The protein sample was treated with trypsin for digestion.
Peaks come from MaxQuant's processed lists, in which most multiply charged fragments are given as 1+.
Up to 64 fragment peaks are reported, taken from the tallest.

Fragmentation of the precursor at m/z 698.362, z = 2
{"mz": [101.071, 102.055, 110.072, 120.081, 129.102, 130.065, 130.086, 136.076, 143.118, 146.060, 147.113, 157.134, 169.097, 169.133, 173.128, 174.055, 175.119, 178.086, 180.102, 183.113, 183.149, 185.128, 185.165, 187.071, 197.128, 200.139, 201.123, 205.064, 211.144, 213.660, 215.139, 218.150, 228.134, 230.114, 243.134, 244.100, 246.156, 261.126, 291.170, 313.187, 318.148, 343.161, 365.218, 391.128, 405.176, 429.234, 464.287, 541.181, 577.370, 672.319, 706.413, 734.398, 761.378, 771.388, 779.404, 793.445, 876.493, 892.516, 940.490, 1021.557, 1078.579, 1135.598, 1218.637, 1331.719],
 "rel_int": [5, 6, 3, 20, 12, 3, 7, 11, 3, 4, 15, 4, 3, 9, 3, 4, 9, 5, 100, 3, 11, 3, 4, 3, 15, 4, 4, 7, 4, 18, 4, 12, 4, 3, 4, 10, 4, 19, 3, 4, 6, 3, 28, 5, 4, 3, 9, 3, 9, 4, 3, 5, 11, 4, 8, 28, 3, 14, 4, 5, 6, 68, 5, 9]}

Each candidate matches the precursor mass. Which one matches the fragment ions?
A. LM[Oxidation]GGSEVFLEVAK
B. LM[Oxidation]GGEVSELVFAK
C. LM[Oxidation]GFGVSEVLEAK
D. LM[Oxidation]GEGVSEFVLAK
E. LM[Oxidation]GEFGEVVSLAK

The answer is B.

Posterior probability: 0.99
Peaks accounted for: {"imm(E)": 102.055, "imm(F)": 120.081, "y(1)-H2O": 129.102, "y(1)-NH3": 130.086, "y(1)": 147.113, "internal GE": 187.071, "b(2)-CH4SO": 197.128, "y(2)-H2O": 200.139, "y(2)-NH3": 201.123, "internal M[Oxidation]G": 205.064, "internal EL-CO": 215.139, "y(2)": 218.150, "internal EL": 243.134, "b(2)": 261.126, "b(3)": 318.148, "internal GGEV": 343.161, "y(3)": 365.218, "internal M[Oxidation]GGE": 391.128, "internal VSEL": 429.234, "y(4)": 464.287, "y(5)": 577.370, "y(6)": 706.413, "y(7)": 793.445, "y(8)": 892.516, "y(9)": 1021.557, "y(10)": 1078.579, "y(11)": 1135.598, "y(12)-CH4SO": 1218.637}